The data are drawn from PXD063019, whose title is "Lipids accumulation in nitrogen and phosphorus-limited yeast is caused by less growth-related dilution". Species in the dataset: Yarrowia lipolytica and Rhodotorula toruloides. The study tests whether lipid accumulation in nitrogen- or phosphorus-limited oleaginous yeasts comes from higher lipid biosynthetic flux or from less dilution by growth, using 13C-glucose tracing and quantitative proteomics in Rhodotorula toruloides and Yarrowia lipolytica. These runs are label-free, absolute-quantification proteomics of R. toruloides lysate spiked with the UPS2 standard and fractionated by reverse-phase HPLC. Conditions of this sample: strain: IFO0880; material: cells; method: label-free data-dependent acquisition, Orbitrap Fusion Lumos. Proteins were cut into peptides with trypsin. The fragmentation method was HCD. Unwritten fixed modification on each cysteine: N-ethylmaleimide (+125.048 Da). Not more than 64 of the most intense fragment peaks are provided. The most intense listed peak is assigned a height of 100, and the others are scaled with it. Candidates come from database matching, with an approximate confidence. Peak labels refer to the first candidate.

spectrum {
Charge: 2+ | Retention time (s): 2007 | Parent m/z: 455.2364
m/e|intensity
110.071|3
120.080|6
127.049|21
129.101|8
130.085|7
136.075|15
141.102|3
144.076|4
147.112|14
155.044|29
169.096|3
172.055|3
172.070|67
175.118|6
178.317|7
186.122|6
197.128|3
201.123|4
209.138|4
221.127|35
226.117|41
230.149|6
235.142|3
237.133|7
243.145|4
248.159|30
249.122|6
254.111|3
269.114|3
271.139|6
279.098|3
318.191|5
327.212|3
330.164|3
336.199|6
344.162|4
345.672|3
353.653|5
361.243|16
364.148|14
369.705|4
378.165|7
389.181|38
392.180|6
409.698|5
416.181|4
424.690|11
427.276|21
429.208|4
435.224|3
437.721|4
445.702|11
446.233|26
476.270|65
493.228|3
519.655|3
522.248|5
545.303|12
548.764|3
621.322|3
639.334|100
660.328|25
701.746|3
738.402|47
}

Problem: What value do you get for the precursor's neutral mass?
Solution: 908.458 Da, the result of (m/z minus 1.00728) times 2.

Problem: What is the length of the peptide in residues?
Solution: 8 residues in total.

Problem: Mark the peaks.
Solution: y1 at 147.112, y2 at 248.159, y3 at 361.243, y4 at 476.270, y5 at 639.334, y6 at 738.402, y6 2+ at 369.705, b2 at 172.070, b3 at 271.139, y1-H2O at 129.101, y1-NH3 at 130.085, y2-H2O at 230.149, y5-H2O at 621.322, b2-NH3 at 155.044, b3-NH3 at 254.111, a2 at 144.076, a3 at 243.145, precursor-H2O 2+ at 446.233, internal YD at 279.098, internal DIT at 330.164, internal VYD at 378.165, internal YDI at 392.180, internal YDIT at 493.228, Y immonium at 136.075

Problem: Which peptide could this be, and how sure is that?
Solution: GNVYDITK (confidence 99%)

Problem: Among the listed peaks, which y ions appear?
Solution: y1, y2, y3, y4, y5 and y6.

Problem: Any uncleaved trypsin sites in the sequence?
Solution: No missed sites.

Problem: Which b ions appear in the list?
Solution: b2 and b3.